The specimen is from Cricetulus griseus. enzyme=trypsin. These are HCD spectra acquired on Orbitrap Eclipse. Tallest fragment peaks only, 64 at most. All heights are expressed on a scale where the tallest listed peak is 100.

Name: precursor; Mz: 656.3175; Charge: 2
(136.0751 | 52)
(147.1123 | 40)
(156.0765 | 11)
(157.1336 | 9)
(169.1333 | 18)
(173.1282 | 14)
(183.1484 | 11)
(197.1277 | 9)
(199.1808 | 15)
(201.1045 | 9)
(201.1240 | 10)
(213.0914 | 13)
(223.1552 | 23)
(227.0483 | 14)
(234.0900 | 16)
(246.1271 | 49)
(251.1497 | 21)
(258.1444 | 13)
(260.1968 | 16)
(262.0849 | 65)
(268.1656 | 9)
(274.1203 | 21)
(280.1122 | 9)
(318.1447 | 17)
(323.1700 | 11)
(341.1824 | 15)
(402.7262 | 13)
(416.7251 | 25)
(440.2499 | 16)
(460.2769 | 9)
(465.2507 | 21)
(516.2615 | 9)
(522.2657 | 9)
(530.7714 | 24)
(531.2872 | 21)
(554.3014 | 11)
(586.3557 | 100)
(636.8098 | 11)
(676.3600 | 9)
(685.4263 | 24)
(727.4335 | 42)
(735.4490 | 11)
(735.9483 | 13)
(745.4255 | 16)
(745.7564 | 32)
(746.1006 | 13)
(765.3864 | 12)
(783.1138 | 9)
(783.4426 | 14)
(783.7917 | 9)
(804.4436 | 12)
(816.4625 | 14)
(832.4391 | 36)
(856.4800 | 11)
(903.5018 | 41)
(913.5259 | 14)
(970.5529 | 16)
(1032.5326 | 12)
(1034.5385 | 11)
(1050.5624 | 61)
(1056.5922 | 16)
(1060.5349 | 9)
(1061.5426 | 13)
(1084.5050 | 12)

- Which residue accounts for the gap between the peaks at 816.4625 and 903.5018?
  The observed gap, 87.0393, agrees with the residue mass of serine (S), 87.0320.

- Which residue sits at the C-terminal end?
  K (lysine).

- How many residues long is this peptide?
  It has 11 residues.

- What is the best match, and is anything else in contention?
  TC[Carbamidomethyl]FSMVPTLQK
Reliability: 0.90

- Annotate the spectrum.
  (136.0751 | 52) n/a
(147.1123 | 40) y1
(156.0765 | 11) n/a
(157.1336 | 9) n/a
(169.1333 | 18) n/a
(173.1282 | 14) n/a
(183.1484 | 11) n/a
(197.1277 | 9) n/a
(199.1808 | 15) n/a
(201.1045 | 9) n/a
(201.1240 | 10) n/a
(213.0914 | 13) n/a
(223.1552 | 23) n/a
(227.0483 | 14) n/a
(234.0900 | 16) a2
(246.1271 | 49) n/a
(251.1497 | 21) n/a
(258.1444 | 13) y2-NH3
(260.1968 | 16) n/a
(262.0849 | 65) b2
(268.1656 | 9) n/a
(274.1203 | 21) n/a
(280.1122 | 9) n/a
(318.1447 | 17) internal SMV
(323.1700 | 11) n/a
(341.1824 | 15) n/a
(402.7262 | 13) n/a
(416.7251 | 25) n/a
(440.2499 | 16) internal PTLQ
(460.2769 | 9) n/a
(465.2507 | 21) n/a
(516.2615 | 9) n/a
(522.2657 | 9) n/a
(530.7714 | 24) n/a
(531.2872 | 21) n/a
(554.3014 | 11) n/a
(586.3557 | 100) y5
(636.8098 | 11) n/a
(676.3600 | 9) n/a
(685.4263 | 24) y6
(727.4335 | 42) n/a
(735.4490 | 11) n/a
(735.9483 | 13) n/a
(745.4255 | 16) n/a
(745.7564 | 32) n/a
(746.1006 | 13) n/a
(765.3864 | 12) n/a
(783.1138 | 9) n/a
(783.4426 | 14) n/a
(783.7917 | 9) n/a
(804.4436 | 12) n/a
(816.4625 | 14) y7
(832.4391 | 36) n/a
(856.4800 | 11) n/a
(903.5018 | 41) y8
(913.5259 | 14) n/a
(970.5529 | 16) n/a
(1032.5326 | 12) n/a
(1034.5385 | 11) n/a
(1050.5624 | 61) y9
(1056.5922 | 16) n/a
(1060.5349 | 9) n/a
(1061.5426 | 13) n/a
(1084.5050 | 12) n/a

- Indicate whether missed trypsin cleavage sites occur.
  There are none.

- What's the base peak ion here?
  Identity of m/z 586.3557: y5 - the last 5 residues (PTLQK), charge 1+.

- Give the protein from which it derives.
  Isochorismatase domain-containing protein 2A isoform X2 (LOC100767490, A0A9J7K9I8), residues 103 to 113 (other genes whose proteins hold it: 1).